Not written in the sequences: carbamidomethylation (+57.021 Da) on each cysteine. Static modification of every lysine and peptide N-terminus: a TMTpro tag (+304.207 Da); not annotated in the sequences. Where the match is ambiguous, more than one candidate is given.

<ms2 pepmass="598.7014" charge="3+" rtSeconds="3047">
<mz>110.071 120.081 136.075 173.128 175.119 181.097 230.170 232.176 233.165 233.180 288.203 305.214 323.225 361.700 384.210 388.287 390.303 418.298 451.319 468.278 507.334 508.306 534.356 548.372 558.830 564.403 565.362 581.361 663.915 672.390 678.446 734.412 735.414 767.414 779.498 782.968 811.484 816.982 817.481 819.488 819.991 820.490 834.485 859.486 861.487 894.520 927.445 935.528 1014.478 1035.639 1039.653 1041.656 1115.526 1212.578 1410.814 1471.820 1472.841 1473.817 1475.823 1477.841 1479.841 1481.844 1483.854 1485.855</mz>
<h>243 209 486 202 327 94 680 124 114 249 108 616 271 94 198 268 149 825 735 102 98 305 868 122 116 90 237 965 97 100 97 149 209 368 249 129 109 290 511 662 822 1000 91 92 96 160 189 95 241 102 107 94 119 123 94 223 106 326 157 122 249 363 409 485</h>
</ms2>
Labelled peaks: 451.319 [y1+ +K] | 565.362 [y2+ +N] | 678.446 [y3+ +I] | 779.498 [y4+ +T] | 894.520 [y5+ +D] | 663.915 [y6++ +K] | 468.278 [b1+ +Y] | 508.306 [b3++ +KD] | 558.830 [b4++ +T] | 672.390 [b6++ +IN] | 136.075 [immonium Y] | 305.214 [cleaved tag]
Call: YKDTINK (99%)
Elemental formula: C63[13C]21H139N13[15N]6O22
Calculated monoisotopic mass: 1793.0869 Da
Precursor error: -2.5 ppm
Matched intensity: 19%
Backbone bonds with an ion: 6 of 6
Protein: Rho-associated protein kinase 1 (ROCK1, Q13464)
Protein's organism: Homo sapiens
Observed mass: 1793.082 Da

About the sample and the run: The sample analysed here came from Homo sapiens. Enzymatic digestion was performed using trypsin. The fragmentation method was HCD, and the measurements were made on Orbitrap Exploris 480.